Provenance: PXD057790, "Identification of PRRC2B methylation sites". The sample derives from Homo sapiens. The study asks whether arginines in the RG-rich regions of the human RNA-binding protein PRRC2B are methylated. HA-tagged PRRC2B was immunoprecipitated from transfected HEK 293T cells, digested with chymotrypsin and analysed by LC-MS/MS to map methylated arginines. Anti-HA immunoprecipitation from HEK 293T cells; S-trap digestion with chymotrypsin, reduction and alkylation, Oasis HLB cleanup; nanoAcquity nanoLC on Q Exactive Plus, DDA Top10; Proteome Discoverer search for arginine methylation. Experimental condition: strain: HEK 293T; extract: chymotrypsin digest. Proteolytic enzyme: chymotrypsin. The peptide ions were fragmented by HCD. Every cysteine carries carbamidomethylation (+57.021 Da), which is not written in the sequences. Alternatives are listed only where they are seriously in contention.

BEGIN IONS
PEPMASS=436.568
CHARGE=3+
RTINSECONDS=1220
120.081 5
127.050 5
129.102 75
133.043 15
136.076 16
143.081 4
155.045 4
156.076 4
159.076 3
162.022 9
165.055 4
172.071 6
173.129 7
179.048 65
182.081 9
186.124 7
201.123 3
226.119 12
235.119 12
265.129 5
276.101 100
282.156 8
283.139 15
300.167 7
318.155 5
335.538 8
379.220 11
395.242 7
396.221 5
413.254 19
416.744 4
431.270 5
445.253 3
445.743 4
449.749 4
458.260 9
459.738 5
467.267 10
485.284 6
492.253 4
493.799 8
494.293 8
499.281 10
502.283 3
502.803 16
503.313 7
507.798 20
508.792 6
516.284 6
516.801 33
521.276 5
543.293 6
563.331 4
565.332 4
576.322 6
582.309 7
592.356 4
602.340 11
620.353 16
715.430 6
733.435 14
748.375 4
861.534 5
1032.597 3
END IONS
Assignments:
179.05  y1 +C
276.10  y2 +P
172.07  b2 +GN
300.17  b3 +K
413.25  b4 +I
416.74  b8++
467.27  b9++ +T
1032.60  b10 +V
516.80  b10++
565.33  b11++ +P
155.05  b2-NH3
282.16  b3-H2O
283.14  b3-NH3
395.24  b4-H2O
396.22  b4-NH3
458.26  b9-H2O++
507.80  b10-H2O++
173.13  internal TV-CO
186.12  internal GK
201.12  internal TV
235.12  internal PH
133.04  imm C(cam)
Assignment: GNKIGKPHTVPC
ID confidence: 99%
Could also be: none
Modified residues: only the fixed ones; Matched intensity: 50%; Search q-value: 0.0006; Protein: Small ribosomal subunit protein uS5 (RPS2, P15880); Residues: 171-182; Taxon: Homo sapiens